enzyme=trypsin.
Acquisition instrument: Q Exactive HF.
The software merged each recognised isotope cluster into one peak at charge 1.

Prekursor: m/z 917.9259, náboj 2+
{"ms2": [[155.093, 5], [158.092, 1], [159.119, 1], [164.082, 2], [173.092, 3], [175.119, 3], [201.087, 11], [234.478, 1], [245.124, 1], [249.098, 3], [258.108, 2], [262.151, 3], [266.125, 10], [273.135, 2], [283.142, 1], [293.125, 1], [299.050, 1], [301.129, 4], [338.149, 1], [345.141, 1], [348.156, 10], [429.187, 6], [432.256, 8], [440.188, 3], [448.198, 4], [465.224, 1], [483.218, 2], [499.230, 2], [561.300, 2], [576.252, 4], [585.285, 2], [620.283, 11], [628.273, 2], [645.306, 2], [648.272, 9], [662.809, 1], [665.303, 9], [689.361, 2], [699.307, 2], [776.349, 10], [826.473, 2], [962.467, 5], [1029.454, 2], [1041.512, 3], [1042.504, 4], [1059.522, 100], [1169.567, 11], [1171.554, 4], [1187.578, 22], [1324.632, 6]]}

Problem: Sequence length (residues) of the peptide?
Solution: 15 residues.

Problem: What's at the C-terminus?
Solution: R (arginine).

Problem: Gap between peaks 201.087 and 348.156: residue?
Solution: Here the gap is 147.069, a match for phenylalanine (F) with its residue mass of 147.068.

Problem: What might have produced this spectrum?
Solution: AEFYHQPWSQEAVSR [0.99]

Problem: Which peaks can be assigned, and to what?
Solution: 1059.522: y9, 1187.578: y10, 620.283: a5, 201.087: b2, 1169.567: y10-H2O, 266.125: internal-HQ, 348.156: b3, 648.272: b5, 432.256: y4, 1324.632: y11, 429.187: internal-YHQ, 962.467: y8, 301.129: internal-YH, 576.252: internal-FYHQ, 1042.504: y9-NH3, 448.198: internal-FYH, 175.119: y1, 1041.512: y9-H2O, 262.151: y2, 173.092: a2, 699.307: internal-PWSQEA, 561.300: y5, 689.361: y6, 628.273: internal-PWSQE, 273.135: internal-YH-CO, 499.230: internal-QPWS, 585.285: y10-H2O++, 258.108: internal-QE, 245.124: y2-NH3, 345.141: internal-SQE, 158.092: y1-NH3

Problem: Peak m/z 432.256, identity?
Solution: The peak at m/z 432.256 is the ion y4, which here means the last 4 residues (AVSR), charge 1+.